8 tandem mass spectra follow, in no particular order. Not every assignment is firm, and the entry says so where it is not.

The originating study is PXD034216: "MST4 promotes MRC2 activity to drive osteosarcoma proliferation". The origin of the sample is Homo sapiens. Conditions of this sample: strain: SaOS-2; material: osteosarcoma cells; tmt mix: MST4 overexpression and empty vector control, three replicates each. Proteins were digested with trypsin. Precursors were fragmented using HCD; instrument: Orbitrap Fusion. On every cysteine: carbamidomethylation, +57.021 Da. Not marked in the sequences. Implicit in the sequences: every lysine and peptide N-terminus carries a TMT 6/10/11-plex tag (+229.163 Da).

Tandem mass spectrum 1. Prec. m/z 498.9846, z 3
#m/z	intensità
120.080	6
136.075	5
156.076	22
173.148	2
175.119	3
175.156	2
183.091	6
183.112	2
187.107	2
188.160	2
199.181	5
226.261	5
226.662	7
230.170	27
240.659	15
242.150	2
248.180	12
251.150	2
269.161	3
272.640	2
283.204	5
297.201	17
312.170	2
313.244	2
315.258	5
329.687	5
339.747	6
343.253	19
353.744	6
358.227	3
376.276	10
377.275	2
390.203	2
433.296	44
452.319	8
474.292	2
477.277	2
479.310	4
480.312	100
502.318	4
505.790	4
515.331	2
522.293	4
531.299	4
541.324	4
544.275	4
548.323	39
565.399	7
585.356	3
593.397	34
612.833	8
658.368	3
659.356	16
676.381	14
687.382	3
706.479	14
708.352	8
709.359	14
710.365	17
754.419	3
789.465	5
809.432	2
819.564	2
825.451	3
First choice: LHILLQN[+0.9840]GK
Probability correct: 99%
Theoretical neutral mass: 1493.9335 Da
Matched intensity: 66%
Bond coverage: 8 of 8
Protein match: Magnesium transporter MRS2 homolog, mitochondrial (MRS2, Q9HD23)
Order not shown by the fragments: none
Annotated peaks: 230.170 [cleaved tag]; 240.659 [b(2)^2]; 242.150 [LQ internal]; 251.150 [HI internal]; 297.201 [b(3)^2]; 315.258 [a(1)]; 343.253 [b(1)]; 353.744 [b(4)^2]; 376.276 [y(1)]; 433.296 [y(2)]; 452.319 [a(2)]; 480.312 [b(2)]; 531.299 [y(3)-NH3]; 548.323 [y(3)]; 565.399 [a(3)]; 593.397 [b(3)]; 658.368 [y(4)-H2O]; 659.356 [y(4)-NH3]; 676.381 [y(4)]; 706.479 [b(4)]; 789.465 [y(5)]; 819.564 [b(5)]

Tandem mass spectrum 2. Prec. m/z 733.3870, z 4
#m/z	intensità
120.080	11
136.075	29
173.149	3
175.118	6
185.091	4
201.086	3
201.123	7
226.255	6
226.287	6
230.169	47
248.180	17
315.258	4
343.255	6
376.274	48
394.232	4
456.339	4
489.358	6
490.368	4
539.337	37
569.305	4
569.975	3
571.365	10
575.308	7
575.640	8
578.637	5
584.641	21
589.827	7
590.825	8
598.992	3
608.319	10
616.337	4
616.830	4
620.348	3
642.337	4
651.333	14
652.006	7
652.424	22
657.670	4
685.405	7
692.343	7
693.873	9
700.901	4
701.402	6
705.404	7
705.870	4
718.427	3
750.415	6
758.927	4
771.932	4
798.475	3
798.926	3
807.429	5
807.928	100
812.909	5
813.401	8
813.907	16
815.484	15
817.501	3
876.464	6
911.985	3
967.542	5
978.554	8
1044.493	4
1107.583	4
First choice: LIDNISSREEIDHAEYYLYK picked at isotope +1
Probability correct: 99%
Theoretical neutral mass: 2928.5275 Da
Matched intensity: 66%
Bond coverage: 14 of 19
Protein match: Small ribosomal subunit protein mS27 (MRPS27, Q92552)
Order not shown by the fragments: I5-E10
Annotated peaks: 136.075 [Imm-Y]; 201.086 [AE internal]; 201.123 [IS internal]; 230.169 [cleaved tag]; 315.258 [a(1)]; 343.255 [b(1)]; 376.274 [y(1)]; 456.339 [b(2)]; 539.337 [y(2)]; 571.365 [b(3)]; 584.641 [b(13)^3]; 608.319 [b(14)^3]; 620.348 [b(9)-H2O^2]; 651.333 [b(15)^3]; 652.424 [y(3)]; 685.405 [b(4)]; 693.873 [b(10)^2]; 750.415 [b(11)^2]; 798.926 [b(12)-H2O^2]; 807.928 [b(12)^2]; 815.484 [y(4)]; 876.464 [b(13)^2]; 911.985 [b(14)^2]; 978.554 [y(5)]; 1107.583 [y(6)]

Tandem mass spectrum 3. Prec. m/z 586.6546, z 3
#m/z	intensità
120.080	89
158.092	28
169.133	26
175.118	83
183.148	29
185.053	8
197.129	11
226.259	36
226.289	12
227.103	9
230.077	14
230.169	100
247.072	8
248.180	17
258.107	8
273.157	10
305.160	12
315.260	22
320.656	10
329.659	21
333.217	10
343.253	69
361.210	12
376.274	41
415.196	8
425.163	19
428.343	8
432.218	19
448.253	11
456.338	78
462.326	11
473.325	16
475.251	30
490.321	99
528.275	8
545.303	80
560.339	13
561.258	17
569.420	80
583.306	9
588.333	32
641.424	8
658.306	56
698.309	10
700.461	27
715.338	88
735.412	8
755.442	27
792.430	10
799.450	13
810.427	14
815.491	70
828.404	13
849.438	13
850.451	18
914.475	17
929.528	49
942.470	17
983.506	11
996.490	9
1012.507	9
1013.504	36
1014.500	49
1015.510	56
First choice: LIIMDNLGPEQER picked at isotope +1
Probability correct: 99%
Theoretical neutral mass: 1755.9392 Da
Matched intensity: 49%
Bond coverage: 11 of 12
Protein match: Signal-induced proliferation-associated 1-like protein 3 (SIPA1L3, O60292)
Order not shown by the fragments: Q11-E12
Annotated peaks: 158.092 [y(1)-NH3]; 175.118 [y(1)]; 227.103 [PE internal]; 230.077 [DN internal]; 230.169 [cleaved tag]; 247.072 [MD internal]; 258.107 [EQ internal]; 315.260 [a(1)]; 320.656 [y(5)-H2O^2]; 329.659 [y(5)^2]; 343.253 [b(1)]; 415.196 [y(3)-NH3]; 428.343 [a(2)]; 432.218 [y(3)]; 456.338 [b(2)]; 561.258 [y(4)]; 569.420 [b(3)]; 658.306 [y(5)]; 698.309 [y(6)-NH3]; 700.461 [b(4)]; 715.338 [y(6)]; 815.491 [b(5)]; 929.528 [b(6)]; 942.470 [y(8)]

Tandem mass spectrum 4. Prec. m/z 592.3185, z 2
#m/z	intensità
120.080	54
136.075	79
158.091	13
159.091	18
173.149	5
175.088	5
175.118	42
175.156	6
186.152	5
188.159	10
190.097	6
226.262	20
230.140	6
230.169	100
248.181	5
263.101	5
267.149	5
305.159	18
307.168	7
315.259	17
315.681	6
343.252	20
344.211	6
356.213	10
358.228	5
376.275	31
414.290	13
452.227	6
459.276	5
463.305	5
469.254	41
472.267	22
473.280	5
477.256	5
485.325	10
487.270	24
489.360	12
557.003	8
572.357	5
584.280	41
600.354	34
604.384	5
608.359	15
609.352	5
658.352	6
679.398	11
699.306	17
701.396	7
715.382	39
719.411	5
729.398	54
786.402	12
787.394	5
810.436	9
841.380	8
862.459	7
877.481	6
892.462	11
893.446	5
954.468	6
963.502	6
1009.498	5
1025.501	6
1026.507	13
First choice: LAAN[+0.9840]DFFR
Probability correct: 99%
Theoretical neutral mass: 1182.6236 Da
Matched intensity: 48%
Bond coverage: 6 of 7
Order not shown by the fragments: none
Annotated peaks: 120.080 [Imm-F]; 158.091 [y(1)-NH3]; 175.118 [y(1)]; 230.169 [cleaved tag]; 305.159 [y(2)-NH3]; 315.259 [a(1)]; 343.252 [b(1)]; 414.290 [b(2)]; 452.227 [y(3)-NH3]; 469.254 [y(3)]; 485.325 [b(3)]; 572.357 [a(4)]; 584.280 [y(4)]; 600.354 [b(4)]; 699.306 [y(5)]; 715.382 [b(5)]; 841.380 [y(7)]

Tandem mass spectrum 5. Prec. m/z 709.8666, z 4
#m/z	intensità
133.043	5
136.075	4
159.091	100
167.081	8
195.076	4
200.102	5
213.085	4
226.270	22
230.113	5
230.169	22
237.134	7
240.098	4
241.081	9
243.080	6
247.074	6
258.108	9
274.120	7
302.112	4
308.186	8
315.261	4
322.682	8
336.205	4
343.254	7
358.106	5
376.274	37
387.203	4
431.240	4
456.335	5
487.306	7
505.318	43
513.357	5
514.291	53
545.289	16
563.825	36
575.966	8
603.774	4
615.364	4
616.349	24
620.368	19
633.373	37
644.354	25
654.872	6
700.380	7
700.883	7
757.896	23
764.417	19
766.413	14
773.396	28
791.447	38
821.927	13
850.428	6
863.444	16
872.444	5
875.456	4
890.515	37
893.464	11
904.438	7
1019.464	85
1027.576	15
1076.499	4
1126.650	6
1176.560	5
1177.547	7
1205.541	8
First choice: LLGYDVHVLCDQTAQEMQEK picked at isotope +1
Probability correct: 99%
Theoretical neutral mass: 2834.4348 Da
Matched intensity: 58%
Bond coverage: 17 of 19
Protein match: Caspase-2 (CASP2, P42575)
Order not shown by the fragments: Y4-D5, A14-Q15
Annotated peaks: 133.043 [Imm-C(cam)]; 136.075 [Imm-Y]; 200.102 [AQ internal]; 230.113 [QT internal]; 230.169 [cleaved tag]; 237.134 [VH internal]; 240.098 [QE-H2O internal]; 258.108 [QE internal]; 274.120 [LC internal]; 308.186 [y(3)-H2O^2]; 315.261 [a(1)]; 343.254 [b(1)]; 376.274 [y(1)]; 456.335 [b(2)]; 487.306 [y(2)-H2O]; 505.318 [y(2)]; 513.357 [b(3)]; 514.291 [b(7)^2]; 563.825 [b(8)^2]; 615.364 [y(3)-H2O]; 616.349 [y(3)-NH3]; 620.368 [b(9)^2]; 633.373 [y(3)]; 700.380 [b(10)^2]; 700.883 [b(10)^2 isotope]; 757.896 [b(11)^2]; 764.417 [y(4)]; 791.447 [b(5)]; 821.927 [b(12)^2]; 863.444 [b(13)-H2O^2]; 872.444 [b(13)^2]; 875.456 [y(5)-H2O]; 890.515 [b(6)]; 893.464 [y(5)]; 1027.576 [b(7)]; 1126.650 [b(8)]

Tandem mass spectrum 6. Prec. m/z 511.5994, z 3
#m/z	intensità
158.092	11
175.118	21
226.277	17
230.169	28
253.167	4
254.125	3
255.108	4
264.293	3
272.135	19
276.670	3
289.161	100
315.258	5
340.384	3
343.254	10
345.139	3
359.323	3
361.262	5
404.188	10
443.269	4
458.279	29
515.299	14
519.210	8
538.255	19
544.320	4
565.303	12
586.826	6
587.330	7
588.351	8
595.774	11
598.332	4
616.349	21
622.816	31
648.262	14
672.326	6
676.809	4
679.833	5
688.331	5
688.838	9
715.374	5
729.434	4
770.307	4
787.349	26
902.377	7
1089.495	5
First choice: LN[+0.9840]GTLREDDNR
Probability correct: 99%
Theoretical neutral mass: 1531.7793 Da
Matched intensity: 74%
Bond coverage: 10 of 10
Protein match: Splicing factor 1 (SF1, Q15637)
Order not shown by the fragments: none
Annotated peaks: 158.092 [y(1)-NH3]; 175.118 [y(1)]; 230.169 [cleaved tag]; 272.135 [y(2)-NH3]; 289.161 [y(2)]; 315.258 [a(1)]; 343.254 [b(1)]; 404.188 [y(3)]; 443.269 [b(6)^2]; 458.279 [b(2)]; 515.299 [b(3)]; 519.210 [y(4)]; 538.255 [y(9)^2]; 565.303 [b(8)^2]; 588.351 [a(4)]; 595.774 [y(10)^2]; 598.332 [b(4)-H2O]; 616.349 [b(4)]; 622.816 [b(9)^2]; 648.262 [y(5)]; 679.833 [b(10)^2]; 729.434 [b(5)]

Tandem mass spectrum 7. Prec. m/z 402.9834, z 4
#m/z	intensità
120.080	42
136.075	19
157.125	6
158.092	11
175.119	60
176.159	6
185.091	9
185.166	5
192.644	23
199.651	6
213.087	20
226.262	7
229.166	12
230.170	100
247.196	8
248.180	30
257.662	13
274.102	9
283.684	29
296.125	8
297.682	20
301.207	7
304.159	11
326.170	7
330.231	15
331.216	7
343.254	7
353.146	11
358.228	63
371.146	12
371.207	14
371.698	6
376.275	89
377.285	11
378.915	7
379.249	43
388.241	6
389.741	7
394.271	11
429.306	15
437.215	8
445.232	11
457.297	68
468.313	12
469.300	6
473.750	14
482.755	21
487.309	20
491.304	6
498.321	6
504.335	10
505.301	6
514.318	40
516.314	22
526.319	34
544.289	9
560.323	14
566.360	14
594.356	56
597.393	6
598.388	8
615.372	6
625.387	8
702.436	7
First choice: QVHPDTGIS[-18.0106]SK
Probability correct: 40%
Not ruled out: QVHPDTGISS[-18.0106]K [40%]; QVHPDT[-18.0106]GISSK [5%]
The fragments leave the site open.
Annotated peaks, assuming the first: 230.170 [cleaved tag]; 257.662 [y(3)-H2O^2]; 274.102 [DTG internal]; 297.682 [b(3)^2]; 330.231 [a(1)]; 358.228 [b(1)]; 376.275 [y(1)]; 429.306 [a(2)]; 457.297 [b(2)]; 473.750 [b(7)-H2O^2]; 482.755 [b(7)^2]; 514.318 [y(3)-H2O]; 566.360 [a(3)]; 594.356 [b(3)]; 702.436 [y(5)]

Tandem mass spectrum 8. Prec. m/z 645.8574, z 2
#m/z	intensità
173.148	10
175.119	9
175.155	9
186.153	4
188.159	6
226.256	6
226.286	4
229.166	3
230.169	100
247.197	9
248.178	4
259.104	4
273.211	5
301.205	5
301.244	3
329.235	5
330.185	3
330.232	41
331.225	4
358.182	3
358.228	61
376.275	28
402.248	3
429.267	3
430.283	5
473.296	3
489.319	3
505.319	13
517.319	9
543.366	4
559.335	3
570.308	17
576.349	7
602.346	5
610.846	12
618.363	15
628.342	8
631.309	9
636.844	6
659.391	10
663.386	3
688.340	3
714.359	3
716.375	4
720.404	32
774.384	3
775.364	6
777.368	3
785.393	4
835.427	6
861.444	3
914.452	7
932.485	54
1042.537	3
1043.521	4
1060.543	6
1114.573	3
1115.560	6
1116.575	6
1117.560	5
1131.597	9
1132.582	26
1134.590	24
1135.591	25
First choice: QPDGSAEK picked at isotope +1
Probability correct: 99%
Theoretical neutral mass: 1288.7029 Da
Matched intensity: 55%
Bond coverage: 7 of 7
Protein match: Nuclease EXOG, mitochondrial (EXOG, Q9Y2C4)
Order not shown by the fragments: none
Annotated peaks: 230.169 [cleaved tag]; 330.232 [a(1)]; 358.228 [b(1)]; 376.275 [y(1)]; 505.319 [y(2)]; 559.335 [y(3)-NH3]; 570.308 [b(3)]; 576.349 [y(3)]; 636.844 [precursor-NH3^2]; 663.386 [y(4)]; 714.359 [b(5)]; 720.404 [y(5)]; 785.393 [b(6)]; 835.427 [y(6)]; 914.452 [b(7)]; 932.485 [y(7)]